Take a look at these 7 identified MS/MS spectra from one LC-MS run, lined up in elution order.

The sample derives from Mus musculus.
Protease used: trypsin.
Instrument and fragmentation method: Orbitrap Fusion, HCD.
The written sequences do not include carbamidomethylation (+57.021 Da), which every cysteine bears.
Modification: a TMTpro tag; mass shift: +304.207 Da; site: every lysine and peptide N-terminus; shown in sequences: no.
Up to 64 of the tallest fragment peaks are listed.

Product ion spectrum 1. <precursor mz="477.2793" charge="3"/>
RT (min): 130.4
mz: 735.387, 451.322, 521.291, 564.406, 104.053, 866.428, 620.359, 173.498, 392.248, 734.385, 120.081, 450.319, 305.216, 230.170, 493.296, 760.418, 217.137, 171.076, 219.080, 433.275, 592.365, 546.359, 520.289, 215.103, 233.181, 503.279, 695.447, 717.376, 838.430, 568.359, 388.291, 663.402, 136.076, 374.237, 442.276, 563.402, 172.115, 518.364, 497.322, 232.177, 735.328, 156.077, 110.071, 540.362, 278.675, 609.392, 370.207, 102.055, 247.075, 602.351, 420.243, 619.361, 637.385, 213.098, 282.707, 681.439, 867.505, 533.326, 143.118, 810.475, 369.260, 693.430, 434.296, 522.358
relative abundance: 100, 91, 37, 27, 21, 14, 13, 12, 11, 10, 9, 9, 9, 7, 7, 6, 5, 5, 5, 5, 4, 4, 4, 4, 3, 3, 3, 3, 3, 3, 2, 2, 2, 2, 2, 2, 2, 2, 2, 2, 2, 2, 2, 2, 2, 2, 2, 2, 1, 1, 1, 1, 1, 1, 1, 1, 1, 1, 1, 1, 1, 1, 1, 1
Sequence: SEVDMLK 99%
Modifications: only the fixed ones
Calculated monoisotopic mass: 1428.8143 Da
Cleavages seen: 6 of 6
Protein match: Annexin A2 (Anxa2, P07356)
Order not fixed by the main ion series: none
Peak assignments: y1 at 451.322 | y2 at 564.406 | y2(2+) at 282.707 | y3 at 695.447 | y4 at 810.475 | b1 at 392.248 | b2 at 521.291 | b3 at 620.359 | b4 at 735.387 | b5 at 866.428 | y1-NH3 at 434.296 | b2-H2O at 503.279 | b3-H2O at 602.351 | b4-H2O at 717.376 | a2 at 493.296 | a3 at 592.365 | a5 at 838.430 | int VD at 215.103 | int DM-CO at 219.080 | int DM at 247.075 | E immonium at 102.055 | M immonium at 104.053 | cleaved tag at 305.216

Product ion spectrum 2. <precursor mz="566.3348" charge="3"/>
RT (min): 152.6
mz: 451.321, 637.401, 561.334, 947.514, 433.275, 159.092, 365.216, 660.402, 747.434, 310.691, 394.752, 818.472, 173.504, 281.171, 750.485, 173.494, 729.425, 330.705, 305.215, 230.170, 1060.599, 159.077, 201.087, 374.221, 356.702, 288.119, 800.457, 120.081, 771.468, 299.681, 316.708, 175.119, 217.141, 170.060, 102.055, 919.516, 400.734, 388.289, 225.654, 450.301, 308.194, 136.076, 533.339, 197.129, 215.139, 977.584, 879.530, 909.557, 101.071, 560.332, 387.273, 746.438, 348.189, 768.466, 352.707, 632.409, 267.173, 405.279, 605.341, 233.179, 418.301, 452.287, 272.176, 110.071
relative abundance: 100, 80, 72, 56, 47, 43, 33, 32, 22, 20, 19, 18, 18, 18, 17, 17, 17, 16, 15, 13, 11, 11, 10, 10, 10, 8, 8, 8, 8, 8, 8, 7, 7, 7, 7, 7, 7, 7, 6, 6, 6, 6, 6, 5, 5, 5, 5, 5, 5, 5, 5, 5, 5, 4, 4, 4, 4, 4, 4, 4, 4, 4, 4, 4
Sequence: QQVSAELWK 99%
Modifications: only the fixed ones
Calculated monoisotopic mass: 1695.9805 Da
Cleavages seen: 8 of 8
Protein match: Tyrosine-protein kinase BAZ1B (Baz1b, Q9Z277)
Order not fixed by the main ion series: none
Peak assignments: y1 at 451.321 | y2 at 637.401 | y3 at 750.485 | y4 at 879.530 | b1 at 433.275 | b2 at 561.334 | b3 at 660.402 | b4 at 747.434 | b5 at 818.472 | b6 at 947.514 | b7 at 1060.599 | y2-NH3(2+) at 310.691 | b4-H2O at 729.425 | b5-H2O at 800.457 | a1 at 405.279 | a2 at 533.339 | a3 at 632.409 | a6 at 919.516 | precursor-H2O(3+) at 560.332 | int SA at 159.077 | int AE at 201.087 | int SAE at 288.119 | Q immonium at 101.071 | E immonium at 102.055 | W immonium at 159.092 | cleaved tag at 305.215

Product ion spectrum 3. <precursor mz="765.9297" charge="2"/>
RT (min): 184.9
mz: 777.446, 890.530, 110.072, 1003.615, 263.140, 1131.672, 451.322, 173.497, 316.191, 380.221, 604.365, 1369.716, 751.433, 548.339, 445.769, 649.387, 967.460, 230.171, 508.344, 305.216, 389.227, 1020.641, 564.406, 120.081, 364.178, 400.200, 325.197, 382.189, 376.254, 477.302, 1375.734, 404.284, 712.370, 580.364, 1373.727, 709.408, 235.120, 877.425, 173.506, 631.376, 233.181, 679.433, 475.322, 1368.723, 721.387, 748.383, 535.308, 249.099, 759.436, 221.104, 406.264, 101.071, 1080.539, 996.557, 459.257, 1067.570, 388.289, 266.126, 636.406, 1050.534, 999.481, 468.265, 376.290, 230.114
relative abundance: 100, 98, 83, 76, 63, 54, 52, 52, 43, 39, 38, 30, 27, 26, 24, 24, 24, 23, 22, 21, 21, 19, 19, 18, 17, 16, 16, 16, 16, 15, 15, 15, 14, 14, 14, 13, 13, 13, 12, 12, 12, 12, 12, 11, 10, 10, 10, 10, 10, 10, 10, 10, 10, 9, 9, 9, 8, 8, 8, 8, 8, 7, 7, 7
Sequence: TEWMDLK 90%
Modifications: only the fixed ones
Calculated monoisotopic mass: 1529.8409 Da
Cleavages seen: 6 of 6
Protein match: La-related protein 7 (Larp7, Q05CL8)
Order not fixed by the main ion series: none
Peak assignments: y1 at 451.322 | y2 at 564.406 | y3 at 679.433 | y5 at 996.557 | b1 at 406.264 | b2 at 535.308 | b3 at 721.387 | b5 at 967.460 | b6 at 1080.539 | cleaved tag at 305.216
Likely co-fragmented peptide: VAEFTTNLM[+15.9949]EEEEK [z=3] - b2 at 475.322 | y2 at 580.364 | b3 at 604.365 | y3 at 709.408 | b4 at 751.433 | b7 at 1067.570

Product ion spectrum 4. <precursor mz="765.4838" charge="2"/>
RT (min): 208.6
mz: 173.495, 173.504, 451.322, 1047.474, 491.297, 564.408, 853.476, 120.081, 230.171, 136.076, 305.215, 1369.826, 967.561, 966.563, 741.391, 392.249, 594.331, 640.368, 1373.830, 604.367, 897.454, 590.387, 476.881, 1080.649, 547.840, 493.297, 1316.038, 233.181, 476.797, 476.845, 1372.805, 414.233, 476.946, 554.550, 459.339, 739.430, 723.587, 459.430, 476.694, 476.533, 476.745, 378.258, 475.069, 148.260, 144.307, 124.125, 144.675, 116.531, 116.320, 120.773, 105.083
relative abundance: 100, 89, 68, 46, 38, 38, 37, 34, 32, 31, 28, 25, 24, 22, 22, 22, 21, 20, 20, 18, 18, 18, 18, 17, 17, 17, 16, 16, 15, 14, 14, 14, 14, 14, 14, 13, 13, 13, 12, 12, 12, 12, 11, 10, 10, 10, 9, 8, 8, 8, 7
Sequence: STFVNILK 99%
Modifications: only the fixed ones
Calculated monoisotopic mass: 1528.9474 Da
Cleavages seen: 7 of 7
Protein match: Deoxycytidine kinase (Dck, P43346)
Order not fixed by the main ion series: none
Peak assignments: y1 at 451.322 | y2 at 564.408 | b1 at 392.249 | b2 at 493.297 | b3 at 640.368 | b4 at 739.430 | b5 at 853.476 | b6 at 966.563 | F immonium at 120.081 | cleaved tag at 305.215 | b6 M+1 at 967.561

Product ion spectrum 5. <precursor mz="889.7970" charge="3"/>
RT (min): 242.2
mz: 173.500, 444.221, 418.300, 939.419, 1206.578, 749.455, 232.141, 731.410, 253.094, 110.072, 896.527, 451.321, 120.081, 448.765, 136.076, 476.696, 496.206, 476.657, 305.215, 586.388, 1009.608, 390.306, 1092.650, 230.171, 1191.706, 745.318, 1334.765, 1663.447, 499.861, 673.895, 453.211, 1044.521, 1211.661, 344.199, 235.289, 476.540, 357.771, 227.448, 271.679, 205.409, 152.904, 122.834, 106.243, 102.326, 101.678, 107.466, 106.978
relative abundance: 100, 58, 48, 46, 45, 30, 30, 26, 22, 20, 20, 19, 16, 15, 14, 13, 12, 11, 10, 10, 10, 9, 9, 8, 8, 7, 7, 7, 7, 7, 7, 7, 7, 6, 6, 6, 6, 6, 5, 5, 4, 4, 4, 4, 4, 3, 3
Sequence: IPAYFITVHDPAVPPGEDPDGR 99%
Modifications: only the fixed ones
Calculated monoisotopic mass: 2666.3665 Da
Cleavages seen: 11 of 21
Protein match: Valine--tRNA ligase (Vars1, Q9Z1Q9)
Order not fixed by the main ion series: P2-A3, T7-H9, P11-V13, G16-D18, P19-D20, G21-R22
Peak assignments: y2 at 232.141 | y4 at 444.221 | y7 at 745.318 | y9 at 939.419 | y12 at 1206.578 | b1 at 418.300 | b3 at 586.388 | b4 at 749.455 | b5 at 896.527 | b6 at 1009.608 | b9(2+) at 673.895 | b10(2+) at 731.410 | b7-H2O at 1092.650 | b8-H2O at 1191.706 | a1 at 390.306 | int HD at 253.094 | int TVHD at 453.211 | int PPGED at 496.206 | H immonium at 110.072 | F immonium at 120.081 | Y immonium at 136.076 | cleaved tag at 305.215

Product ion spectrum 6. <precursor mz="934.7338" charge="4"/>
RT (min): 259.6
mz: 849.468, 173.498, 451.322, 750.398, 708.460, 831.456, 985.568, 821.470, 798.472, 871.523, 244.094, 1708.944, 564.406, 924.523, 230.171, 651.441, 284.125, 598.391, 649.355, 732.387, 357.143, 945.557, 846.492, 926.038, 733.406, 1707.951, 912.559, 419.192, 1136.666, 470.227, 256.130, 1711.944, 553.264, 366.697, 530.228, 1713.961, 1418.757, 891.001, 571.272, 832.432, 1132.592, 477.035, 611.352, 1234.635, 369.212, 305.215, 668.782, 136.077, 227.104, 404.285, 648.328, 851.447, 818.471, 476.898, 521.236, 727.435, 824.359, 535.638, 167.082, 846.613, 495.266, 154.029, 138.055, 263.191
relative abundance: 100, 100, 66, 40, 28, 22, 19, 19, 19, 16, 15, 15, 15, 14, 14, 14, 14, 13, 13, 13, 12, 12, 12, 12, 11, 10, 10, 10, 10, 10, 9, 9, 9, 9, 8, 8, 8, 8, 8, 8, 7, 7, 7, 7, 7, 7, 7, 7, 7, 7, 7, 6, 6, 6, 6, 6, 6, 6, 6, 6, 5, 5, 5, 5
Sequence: SAGETVPEGYTCVEATPSALQANLNYGSLK 90%
Modifications: only the fixed ones
Calculated monoisotopic mass: 3734.8959 Da
Cleavages seen: 10 of 29
Protein match: DENN domain-containing protein 4C (Dennd4c, A6H8H2)
Order not fixed by the main ion series: S1-E4, P7-G9, Y10-L24
Peak assignments: y1 at 451.322 | y2 at 564.406 | y3 at 651.441 | y4 at 708.460 | y5 at 871.523 | y6 at 985.568 | b4 at 649.355 | b5 at 750.398 | b6 at 849.468 | b9 at 1132.592 | b5-H2O at 732.387 | b6-H2O at 831.456 | a6 at 821.470 | int PE at 227.104 | int PSA at 256.130 | int PEG at 284.125 | int PSAL at 369.212 | Y immonium at 136.077 | cleaved tag at 305.215

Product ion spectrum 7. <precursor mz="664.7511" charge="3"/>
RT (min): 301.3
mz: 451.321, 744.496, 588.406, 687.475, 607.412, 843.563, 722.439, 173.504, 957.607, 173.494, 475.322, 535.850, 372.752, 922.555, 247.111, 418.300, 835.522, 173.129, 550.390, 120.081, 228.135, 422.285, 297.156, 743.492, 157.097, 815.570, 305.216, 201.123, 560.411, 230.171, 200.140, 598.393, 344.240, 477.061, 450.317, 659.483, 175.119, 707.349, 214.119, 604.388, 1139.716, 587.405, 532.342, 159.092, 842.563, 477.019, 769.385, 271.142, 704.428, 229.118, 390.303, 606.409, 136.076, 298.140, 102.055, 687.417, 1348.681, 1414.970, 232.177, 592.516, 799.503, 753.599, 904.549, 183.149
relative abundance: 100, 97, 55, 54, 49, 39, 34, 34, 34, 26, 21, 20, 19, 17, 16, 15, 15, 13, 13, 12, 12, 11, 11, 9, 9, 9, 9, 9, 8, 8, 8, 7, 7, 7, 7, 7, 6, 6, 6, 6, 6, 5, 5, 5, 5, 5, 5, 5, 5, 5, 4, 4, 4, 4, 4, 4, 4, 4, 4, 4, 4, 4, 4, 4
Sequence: LGLVGVNLSLDGVK 99%
Modifications: only the fixed ones
Calculated monoisotopic mass: 1991.2276 Da
Cleavages seen: 13 of 13
Protein match: ATP-citrate synthase (Acly, Q91V92)
Order not fixed by the main ion series: none
Peak assignments: y1 at 451.321 | y2 at 550.390 | y3 at 607.412 | y4 at 722.439 | y5 at 835.522 | y6 at 922.555 | b1 at 418.300 | b2 at 475.322 | b3 at 588.406 | b4 at 687.475 | b5 at 744.496 | b6 at 843.563 | b7 at 957.607 | y4-H2O at 704.428 | y6-H2O at 904.549 | b9-H2O at 1139.716 | a1 at 390.303 | a3 at 560.411 | a4 at 659.483 | a6 at 815.570 | int VG at 157.097 | int LS-CO at 173.129 | int NL-CO at 200.140 | int LS at 201.123 | int VN at 214.119 | int NL at 228.135 | int LD at 229.118 | int GVN at 271.142 | cleaved tag at 305.216